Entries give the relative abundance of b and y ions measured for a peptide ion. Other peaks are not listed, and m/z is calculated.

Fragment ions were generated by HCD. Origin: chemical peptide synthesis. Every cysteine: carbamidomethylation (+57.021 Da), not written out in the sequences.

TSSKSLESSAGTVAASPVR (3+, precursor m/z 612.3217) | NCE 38
175.1190,16 "y1"
189.0870,9 "b2"
367.1900,2 "b7^2+"
371.2401,13 "y3"
404.2140,3 "b4"
458.2722,27 "y4"
491.2460,3 "b5"
529.3093,53 "y5"
568.7751,2 "b12^2+"
600.3464,100 "y6"
604.3301,4 "b6"
699.4148,26 "y7"
733.3727,8 "b7"
800.4625,7 "y8"
820.4047,3 "b8"
857.4839,15 "y9"
907.4367,5 "b9"
928.5211,2 "y10"
978.4738,3 "b10"
1035.4952,3 "b11"

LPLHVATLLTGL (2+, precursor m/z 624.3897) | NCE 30
132.1019,25 "y1"
189.1234,89 "y2"
211.1441,5 "b2"
290.1711,86 "y3"
366.7238,9 "b7^2+"
403.2551,11 "y4"
423.2658,20 "b8^2+"
461.2871,12 "b4"
479.8078,9 "b9^2+"
530.3317,21 "b10^2+"
558.8424,14 "b11^2+"
560.3555,13 "b5"
631.3926,15 "b6"
688.4240,3 "y7"
732.4403,37 "b7"
845.5244,100 "b8"
958.6084,81 "b9"
1059.6561,18 "b10"
1116.6776,11 "b11"

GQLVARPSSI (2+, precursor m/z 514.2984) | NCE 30
132.1019,15 "y1"
186.0873,96 "b2"
219.1339,4 "y2"
299.1714,48 "b3"
403.2187,12 "y4"
421.7584,7 "y8^2+"
448.7511,4 "b9^2+"
559.3198,15 "y5"
625.3780,11 "b6"
630.3569,82 "y6"
729.4254,100 "y7"
809.4628,3 "b8"
842.5094,89 "y8"

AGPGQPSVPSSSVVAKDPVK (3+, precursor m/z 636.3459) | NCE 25
147.1128,3 "y1"
226.1186,1 "b3"
283.1401,13 "b4"
343.2340,11 "y3"
411.1987,22 "b5"
586.3559,1 "y5"
607.3430,9 "y12^2+"
656.8772,2 "y13^2+"
657.3930,4 "y6"
694.3519,2 "b8"
700.3932,3 "y14^2+"
748.9196,100 "y15^2+"
756.4614,3 "y7"
782.9019,8 "b17^2+"
812.9489,3 "y16^2+"
841.4596,5 "y17^2+"
889.9860,2 "y18^2+"
1052.5007,1 "b12"
1213.6787,6 "y12"

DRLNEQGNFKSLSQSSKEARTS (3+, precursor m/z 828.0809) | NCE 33
272.1353,17 "b2"
363.1987,8 "y3"
434.2358,50 "y4"
499.2623,17 "b4"
537.7518,8 "b9^2+"
540.7676,17 "y10^2+"
563.2784,33 "y5"
597.3097,8 "y11^2+"
628.3049,33 "b5"
640.8257,25 "y12^2+"
645.3153,67 "b11^2+"
691.3734,17 "y6"
701.8573,25 "b12^2+"
704.8732,17 "y13^2+"
745.3734,8 "b13^2+"
756.3635,25 "b6"
778.4053,50 "y7"
809.4026,17 "b14^2+"
813.3849,33 "b7"
865.4374,100 "y8"
927.4279,67 "b8"
960.4821,17 "b17^2+"
993.4960,42 "y9"
1025.0034,17 "b18^2+"
1074.4963,67 "b9"
1080.5280,75 "y10"
1193.6121,33 "y11"
1202.5913,17 "b10"
1280.6440,58 "y12"

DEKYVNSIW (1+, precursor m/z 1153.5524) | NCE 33
205.0972,6 "y1"
245.0768,7 "b2"
318.1812,5 "y2"
373.1718,35 "b3"
405.2133,1 "y3"
536.2351,100 "b4"
618.3246,1 "y5"
635.3035,59 "b5"
749.3464,11 "b6"
781.3879,1 "y6"
836.3785,11 "b7"
909.4828,4 "y7"
949.4625,10 "b8"
1038.5255,2 "y8"

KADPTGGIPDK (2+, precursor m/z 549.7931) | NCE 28
147.1128,22 "y1"
200.1394,13 "b2"
262.1397,11 "y2"
315.1663,95 "b3"
359.1925,100 "y3"
392.7136,4 "y8^2+"
412.2191,1 "b4"
450.2271,3 "y9^2+"
513.2667,4 "b5"
529.2980,2 "y5"
570.2882,1 "b6"
586.3195,7 "y6"
627.3097,5 "b7"
687.3672,3 "y7"
740.3937,51 "b8"
784.4199,83 "y8"
837.4465,2 "b9"
899.4469,25 "y9"
952.4734,14 "b10"
970.4840,28 "y10"

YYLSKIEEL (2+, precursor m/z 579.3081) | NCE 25
132.1019,8 "y1"
261.1445,3 "y2"
327.1339,50 "b2"
390.1871,1 "y3"
416.2448,2 "y7^2+"
440.2180,6 "b3"
497.7764,2 "y8^2+"
503.2711,2 "y4"
513.7607,4 "b8^2+"
527.2500,2 "b4"
631.3661,6 "y5"
655.3450,1 "b5"
718.3981,35 "y6"
768.4291,3 "b6"
831.4822,100 "y7"
897.4716,9 "b7"
994.5455,16 "y8"
1026.5143,13 "b8"

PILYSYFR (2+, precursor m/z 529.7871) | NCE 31
175.1190,7 "y1"
211.1441,39 "b2"
322.1874,2 "y2"
324.2282,10 "b3"
485.2507,3 "y3"
572.2827,17 "y4"
735.3461,45 "y5"
848.4301,100 "y6"
961.5142,22 "y7"

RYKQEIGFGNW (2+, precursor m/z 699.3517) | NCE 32
205.0972,86 "y1"
319.1401,57 "y2"
320.1717,12 "b2"
353.1876,5 "b5^2+"
376.1616,31 "y3"
409.7296,10 "b6^2+"
438.2403,7 "b7^2+"
448.2667,24 "b3"
511.7745,14 "b8^2+"
523.2300,9 "y4"
540.2853,12 "b9^2+"
576.3253,31 "b4"
580.2514,10 "y5"
597.3067,66 "b10^2+"
705.3679,100 "b5"
818.4519,79 "b6"
875.4734,59 "b7"
1022.5418,47 "b8"
1079.5632,55 "b9"
1193.6062,47 "b10"

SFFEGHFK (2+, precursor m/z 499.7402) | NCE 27
147.1128,4 "y1"
235.1077,30 "b2"
294.1812,7 "y2"
382.1761,4 "b3"
382.6899,21 "y6^2+"
431.2401,2 "y3"
456.2242,12 "y7^2+"
488.2616,17 "y4"
617.3042,27 "y5"
705.2991,3 "b6"
764.3726,100 "y6"
852.3675,2 "b7"
911.4410,2 "y7"